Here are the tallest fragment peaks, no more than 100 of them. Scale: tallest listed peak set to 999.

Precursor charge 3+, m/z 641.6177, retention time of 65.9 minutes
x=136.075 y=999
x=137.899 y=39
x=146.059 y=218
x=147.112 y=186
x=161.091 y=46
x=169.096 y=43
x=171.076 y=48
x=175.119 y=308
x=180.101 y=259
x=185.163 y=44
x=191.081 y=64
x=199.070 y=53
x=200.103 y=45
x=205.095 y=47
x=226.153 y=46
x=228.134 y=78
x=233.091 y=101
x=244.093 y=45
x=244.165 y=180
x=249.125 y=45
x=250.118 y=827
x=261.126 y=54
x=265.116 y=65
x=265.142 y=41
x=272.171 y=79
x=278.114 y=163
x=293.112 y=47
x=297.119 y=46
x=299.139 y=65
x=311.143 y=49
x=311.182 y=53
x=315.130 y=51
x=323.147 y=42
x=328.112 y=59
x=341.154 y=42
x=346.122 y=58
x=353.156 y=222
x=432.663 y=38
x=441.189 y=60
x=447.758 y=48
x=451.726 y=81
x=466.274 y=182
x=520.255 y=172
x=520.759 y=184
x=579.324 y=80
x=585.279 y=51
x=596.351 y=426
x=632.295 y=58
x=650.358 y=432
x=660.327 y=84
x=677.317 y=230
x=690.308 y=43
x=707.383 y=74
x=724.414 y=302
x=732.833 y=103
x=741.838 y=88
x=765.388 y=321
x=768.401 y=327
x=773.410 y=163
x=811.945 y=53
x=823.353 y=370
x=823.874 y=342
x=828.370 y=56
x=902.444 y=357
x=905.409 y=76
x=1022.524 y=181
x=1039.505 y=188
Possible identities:
- NYYENAEHHDAGFSIR (confident)
Error: -1.6 ppm; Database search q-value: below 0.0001; Precursor neutral mass: 1921.831 Da; Order taken from the database: N1-Y2, N5-E7, G12-I15
Marked peaks:
- y1, 175.119
- y5, 579.324
- y6, 650.358
- y7, 765.388
- y8, 902.444
- y8(2+), 451.726
- y9, 1039.505
- y9(2+), 520.255
- y12(2+), 677.317
- y13(2+), 741.838
- b2, 278.114
- y13-H2O(2+), 732.833
- a2, 250.118
- GF internal, 205.095
- EN internal, 244.093
- YE-CO internal, 265.116
- YE internal, 293.112
- ENA-H2O internal, 297.119
- ENA internal, 315.130
- Y immonium, 136.075
- y9(2+) 13C, 520.759

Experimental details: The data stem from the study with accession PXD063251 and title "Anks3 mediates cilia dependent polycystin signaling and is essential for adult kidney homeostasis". Source organism: Mus musculus. Sample details: strain: Pkd1 flox/flox; Pax8rtTA; TetOCre; material: primary kidney cell culture; extract: anti-Anks3 immunoprecipitate, 75 kDa gel band. Protease used: trypsin. The mass spectrometer was Q Exactive Plus.